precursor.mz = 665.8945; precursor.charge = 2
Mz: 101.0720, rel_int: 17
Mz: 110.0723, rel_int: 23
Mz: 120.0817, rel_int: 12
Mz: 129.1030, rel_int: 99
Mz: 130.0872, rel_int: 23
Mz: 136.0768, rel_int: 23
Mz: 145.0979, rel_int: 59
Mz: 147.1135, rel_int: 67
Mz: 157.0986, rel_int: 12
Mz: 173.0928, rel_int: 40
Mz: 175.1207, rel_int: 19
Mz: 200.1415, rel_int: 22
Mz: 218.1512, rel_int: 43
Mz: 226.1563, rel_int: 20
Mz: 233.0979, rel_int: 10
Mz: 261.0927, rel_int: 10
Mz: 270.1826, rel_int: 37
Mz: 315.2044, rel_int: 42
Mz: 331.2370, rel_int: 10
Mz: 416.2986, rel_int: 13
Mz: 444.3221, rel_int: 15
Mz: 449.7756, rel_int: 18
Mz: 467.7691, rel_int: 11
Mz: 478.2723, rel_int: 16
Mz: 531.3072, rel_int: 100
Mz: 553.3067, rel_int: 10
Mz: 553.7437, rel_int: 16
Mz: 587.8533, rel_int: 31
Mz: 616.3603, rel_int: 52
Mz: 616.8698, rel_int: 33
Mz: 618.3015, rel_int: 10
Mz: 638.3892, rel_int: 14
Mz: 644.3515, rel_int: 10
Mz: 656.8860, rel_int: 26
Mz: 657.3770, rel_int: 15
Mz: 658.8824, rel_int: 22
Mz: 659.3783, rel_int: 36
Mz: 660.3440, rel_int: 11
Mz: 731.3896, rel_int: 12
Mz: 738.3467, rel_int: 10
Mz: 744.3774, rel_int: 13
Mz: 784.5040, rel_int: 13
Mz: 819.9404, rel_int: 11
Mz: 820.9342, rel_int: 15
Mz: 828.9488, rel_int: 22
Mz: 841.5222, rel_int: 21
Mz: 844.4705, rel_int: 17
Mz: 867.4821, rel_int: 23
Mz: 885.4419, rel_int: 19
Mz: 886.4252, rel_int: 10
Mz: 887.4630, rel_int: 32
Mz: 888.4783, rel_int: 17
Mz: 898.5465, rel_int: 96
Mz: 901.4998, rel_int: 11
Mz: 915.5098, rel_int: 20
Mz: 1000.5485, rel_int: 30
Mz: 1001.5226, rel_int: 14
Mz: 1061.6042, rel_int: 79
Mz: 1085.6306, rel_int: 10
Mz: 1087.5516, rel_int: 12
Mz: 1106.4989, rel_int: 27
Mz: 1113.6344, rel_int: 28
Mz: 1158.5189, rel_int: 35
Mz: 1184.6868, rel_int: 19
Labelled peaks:
ion	m/z
y1 +K	147.1135
y2 +A	218.1512
y3 +L	331.2370
y4 +I	444.3221
y7 +PKD	784.5040
y8 +G	841.5222
y9 +G	898.5465
y9(2+)	449.7756
y10 +Y	1061.6042
y10(2+)	531.3072
y11(2+) +I	587.8533
y12(2+) +G	616.3603
b2 +VG	157.0986
b3 +I	270.1826
b7	644.3515
b9 +KD	887.4630
b10 +I	1000.5485
b11 +L	1113.6344
b12 +A	1184.6868
y1-NH3	130.0872
y2-H2O	200.1415
a2	129.1030
precursor-H2O(2+)	656.8860
precursor-NH3(2+)	657.3770
int(PK)	226.1563
int(PKDILA)	638.3892
Y immonium	136.0768
Rank 1: VGIYGGPKDILAK
Match confidence: high
Protein: Elongator protein 3/MiaB/NifB (DEACI_1031, A0A8S0W266)
Protein positions: 110-122
Observed mass: 1329.774 Da
Residues the ladder does not order: K8-D9

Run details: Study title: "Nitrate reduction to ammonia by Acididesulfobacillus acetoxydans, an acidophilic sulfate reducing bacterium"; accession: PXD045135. organism=Acididesulfobacillus acetoxydans. Sample details: strain: DSM 29876; material: cells; medium: anoxic basal medium with glycerol and yeast extract; time: mid-exponential phase; treatment: sulfate as electron acceptor (20 mM sulfate). The protease used was trypsin. Acquisition: HCD on Orbitrap Exploris 480.